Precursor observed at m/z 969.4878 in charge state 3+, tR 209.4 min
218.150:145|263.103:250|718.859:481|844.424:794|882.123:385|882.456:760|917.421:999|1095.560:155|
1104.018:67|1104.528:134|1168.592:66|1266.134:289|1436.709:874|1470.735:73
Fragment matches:
y2: 218.150
y9: 917.421
y13: 1436.709
y13++: 718.859
y20++: 1104.018
y23++: 1266.134
y23+++: 844.424
y24+++: 882.123
b2: 263.103
b13: 1470.735
y24+++ isotope: 882.456
y20++ isotope: 1104.528
ID: FDIPVKDADLENLPFFKPEEGSAEAK
Certainty: toss-up, 60%
Runners-up: something unlisted [toss-up, 40%]

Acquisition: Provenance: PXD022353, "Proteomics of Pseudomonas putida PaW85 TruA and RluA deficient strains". Species sampled: Pseudomonas putida KT2440. Conditions of this sample: strain: PaW85 (KT2440 isogenic); material: whole cells; genotype: truA deletion; medium: M9 glucose + casamino acids; time: mid-log phase. The digest was prepared with trypsin. MS instrument: LTQ Orbitrap XL.